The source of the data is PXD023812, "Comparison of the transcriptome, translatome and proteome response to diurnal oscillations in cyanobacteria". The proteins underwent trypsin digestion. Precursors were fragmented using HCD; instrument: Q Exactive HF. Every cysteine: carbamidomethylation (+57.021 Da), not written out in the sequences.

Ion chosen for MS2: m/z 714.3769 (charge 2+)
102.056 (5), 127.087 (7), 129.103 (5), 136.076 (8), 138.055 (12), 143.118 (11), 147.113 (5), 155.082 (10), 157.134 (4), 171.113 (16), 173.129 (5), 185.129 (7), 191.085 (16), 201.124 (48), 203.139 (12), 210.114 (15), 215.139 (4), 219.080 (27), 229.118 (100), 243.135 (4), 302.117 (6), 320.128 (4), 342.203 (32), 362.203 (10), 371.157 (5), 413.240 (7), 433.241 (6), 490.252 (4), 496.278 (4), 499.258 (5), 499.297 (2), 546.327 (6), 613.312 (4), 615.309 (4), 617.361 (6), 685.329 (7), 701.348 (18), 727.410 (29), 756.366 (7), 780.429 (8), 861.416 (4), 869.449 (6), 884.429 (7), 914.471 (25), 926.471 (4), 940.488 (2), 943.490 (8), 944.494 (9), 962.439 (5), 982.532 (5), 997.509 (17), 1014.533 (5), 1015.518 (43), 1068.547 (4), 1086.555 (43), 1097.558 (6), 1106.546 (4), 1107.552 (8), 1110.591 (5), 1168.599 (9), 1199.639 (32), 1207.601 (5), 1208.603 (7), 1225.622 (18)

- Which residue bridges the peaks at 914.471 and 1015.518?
  The two peaks differ by 101.047; this matches threonine (T), residue mass 101.048.

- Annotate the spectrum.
  203.139 y2+ +LA
701.348 y8+
914.471 y10+ +GR
1015.518 y11+ +T
1086.555 y12+ +A
1199.639 y13+ +L
229.118 b2+ +VE
342.203 b3+ +L
413.240 b4+ +A
727.410 b7+ +TGR
982.532 b10+ +PGT
1097.558 b11+ +N(deam)
1168.599 b12+ +A
1225.622 b13+ +G
613.312 b13++
185.129 y2-H2O+
997.509 y11-H2O+
499.258 y11-H2O++
1068.547 y12-H2O+
496.278 b5-H2O+
1207.601 b13-H2O+
1208.603 b13-NH3+
201.124 a2+
127.087 PG-CO internal
143.118 GL-CO internal
155.082 PG internal
171.113 GL internal
215.139 EL-CO internal
243.135 EL internal
371.157 PGTN(deam) internal
102.056 E immonium

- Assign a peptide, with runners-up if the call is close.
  {"VELATGRPGTN(deam)AGLA": "99%"}